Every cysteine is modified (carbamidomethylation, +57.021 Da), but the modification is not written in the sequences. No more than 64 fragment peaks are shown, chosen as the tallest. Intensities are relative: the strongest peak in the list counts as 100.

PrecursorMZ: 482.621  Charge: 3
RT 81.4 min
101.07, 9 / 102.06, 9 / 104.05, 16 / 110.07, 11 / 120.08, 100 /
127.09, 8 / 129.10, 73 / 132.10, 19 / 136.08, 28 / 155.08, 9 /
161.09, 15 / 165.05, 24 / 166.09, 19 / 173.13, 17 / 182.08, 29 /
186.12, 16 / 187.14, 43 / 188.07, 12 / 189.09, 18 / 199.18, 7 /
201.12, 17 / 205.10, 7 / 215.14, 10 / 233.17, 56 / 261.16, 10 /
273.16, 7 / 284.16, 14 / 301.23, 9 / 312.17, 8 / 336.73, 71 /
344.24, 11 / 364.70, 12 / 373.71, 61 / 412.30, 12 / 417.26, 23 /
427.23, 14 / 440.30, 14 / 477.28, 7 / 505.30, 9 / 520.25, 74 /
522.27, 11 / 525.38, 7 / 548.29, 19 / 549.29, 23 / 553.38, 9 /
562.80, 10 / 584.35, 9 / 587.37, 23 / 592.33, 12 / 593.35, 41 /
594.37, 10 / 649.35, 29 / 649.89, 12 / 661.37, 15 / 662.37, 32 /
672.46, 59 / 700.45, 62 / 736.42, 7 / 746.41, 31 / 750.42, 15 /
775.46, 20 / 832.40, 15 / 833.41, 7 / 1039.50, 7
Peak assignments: F immonium at 120.08 | b6 at 700.45 | y8²⁺ at 373.71 | a6 at 672.46 | a2 at 233.17 | y12²⁺ at 593.35 | y8 at 746.41 | y7 at 649.35 | b5 at 587.37 | y1 at 132.10 | internal ILRG at 440.30 | internal PGSGK at 427.23 | y6 at 592.33 | y8-H2O²⁺ at 364.70 | y13²⁺ at 649.89 | b2 at 261.16 | y2-H2O at 215.14 | y12-H2O²⁺ at 584.35 | y5 at 505.30 | internal SGK at 273.16
Top candidate: FILRGLPGSGKSTL
ID confidence: 99%
Modified residues: none; Share of listed intensity explained: 42%; Backbone bonds with an ion: 8 of 13; Organism: Homo sapiens; Stretches of unproven order: L3-G5, G10-T13

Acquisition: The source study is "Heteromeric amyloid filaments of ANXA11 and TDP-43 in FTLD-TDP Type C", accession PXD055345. Derived from Homo sapiens. Sample conditions: material: prefrontal cortex, sarkosyl-insoluble filament extract; clinical group: FTLD-TDP type C; extract: sarkosyl-insoluble, chymotrypsin digest; fraction: 3. The proteins were cleaved with chymotrypsin. Note that the data were acquired on Q Exactive Plus with HCD fragmentation.